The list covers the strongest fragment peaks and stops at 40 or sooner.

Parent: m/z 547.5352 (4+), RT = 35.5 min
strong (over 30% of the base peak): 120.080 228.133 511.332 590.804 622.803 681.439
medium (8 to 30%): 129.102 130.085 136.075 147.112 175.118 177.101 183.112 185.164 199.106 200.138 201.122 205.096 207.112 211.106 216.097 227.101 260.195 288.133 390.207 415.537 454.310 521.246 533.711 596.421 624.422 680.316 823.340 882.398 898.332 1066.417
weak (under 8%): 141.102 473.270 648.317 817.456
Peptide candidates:
1) RILAGLGFDPEM(ox)QNRPTQK [90%]
Bond coverage: 8 of 18; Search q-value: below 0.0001; Protein match: ATP-binding cassette sub-family F member 1 (ABCF1, Q8NE71); Position in protein: 433-451; Species: Homo sapiens; Observed mass: 2186.112 Da; Order not fixed by the main ion series: R1-A4, P10-R15, P16-Q18
Fragment annotation:
ion	m/z
F immonium	120.080
y1-H2O	129.102
y1-NH3	130.085
y1	147.112
int. GF-CO	177.101
int. PT	199.106
int. GF	205.096
int. PE	227.101
y4-H2O^2+	228.133
y10^3+	415.537
b4	454.310
y4	473.270
b5	511.332
y10-CH4SO^2+	590.804
a6	596.421
y10^2+	622.803
b6	624.422
y11-CH4SO^2+	648.317
y11^2+	680.316
b7	681.439

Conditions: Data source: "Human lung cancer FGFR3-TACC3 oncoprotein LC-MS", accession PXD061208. The sample was sourced from Homo sapiens. Sample details: strain: A549; material: cell lysate immunoprecipitate; extract: anti-FLAG immunoprecipitation. The digesting enzyme was trypsin. Instrument and fragmentation method: Orbitrap Exploris 480, HCD.